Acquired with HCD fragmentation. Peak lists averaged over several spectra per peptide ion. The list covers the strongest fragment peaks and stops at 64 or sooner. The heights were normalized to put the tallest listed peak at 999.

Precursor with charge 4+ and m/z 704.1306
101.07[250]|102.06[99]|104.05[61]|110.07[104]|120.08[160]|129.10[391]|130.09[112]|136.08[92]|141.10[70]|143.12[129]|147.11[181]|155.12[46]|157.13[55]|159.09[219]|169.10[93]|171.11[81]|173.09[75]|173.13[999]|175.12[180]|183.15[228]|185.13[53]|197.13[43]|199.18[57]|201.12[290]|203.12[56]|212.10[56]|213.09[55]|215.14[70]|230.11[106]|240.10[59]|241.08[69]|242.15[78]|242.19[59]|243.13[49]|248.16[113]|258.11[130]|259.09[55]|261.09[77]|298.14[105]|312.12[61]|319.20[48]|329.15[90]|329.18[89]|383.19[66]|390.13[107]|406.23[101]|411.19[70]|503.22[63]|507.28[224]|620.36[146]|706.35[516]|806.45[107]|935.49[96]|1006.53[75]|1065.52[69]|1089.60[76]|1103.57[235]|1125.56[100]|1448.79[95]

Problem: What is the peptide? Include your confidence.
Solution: SLQEAVM[Oxidation]EEIIKPILPAEWLTSATK
Estimated probability: 0.99

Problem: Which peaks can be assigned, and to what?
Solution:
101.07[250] [Q immonium]|102.06[99] [E immonium]|104.05[61] [M immonium]|110.07[104] [?]|120.08[160] [?]|129.10[391] [y1-18]|130.09[112] [y1-17]|136.08[92] [?]|141.10[70] [int PA-28]|143.12[129] [int AV-28]|147.11[181] [y1]|155.12[46] [?]|157.13[55] [?]|159.09[219] [W immonium]|169.10[93] [int PA]|171.11[81] [int AV]|173.09[75] [int AT]|173.13[999] [a2]|175.12[180] [?]|183.15[228] [?]|185.13[53] [?]|197.13[43] [int LT-18]|199.18[57] [?]|201.12[290] [b2]|203.12[56] [?]|212.10[56] [?]|213.09[55] [?]|215.14[70] [int LT]|230.11[106] [int QE-28]|240.10[59] [int QE-18]|241.08[69] [int EE-18]|242.15[78] [int LQ]|242.19[59] [int IK]|243.13[49] [int EI]|248.16[113] [y2]|258.11[130] [int QE]|259.09[55] [int EE]|261.09[77] [?]|298.14[105] [int PAE]|312.12[61] [?]|319.20[48] [y3]|329.15[90] [int QEA]|329.18[89] [b3]|383.19[66] [?]|390.13[107] [?]|406.23[101] [y4]|411.19[70] [?]|503.22[63] [?]|507.28[224] [y5]|620.36[146] [y6]|706.35[516] [?]|806.45[107] [y7]|935.49[96] [y8]|1006.53[75] [y9]|1065.52[69] [?]|1089.60[76] [?]|1103.57[235] [y10]|1125.56[100] [?]|1448.79[95] [?]

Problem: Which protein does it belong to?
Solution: S-adenosylmethionine synthase (metK, P0A817), residues 198 to 222.

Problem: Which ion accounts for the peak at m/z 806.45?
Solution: You are looking at y7 at m/z 806.45, which corresponds to the last 7 residues (WLTSATK), charge 1+.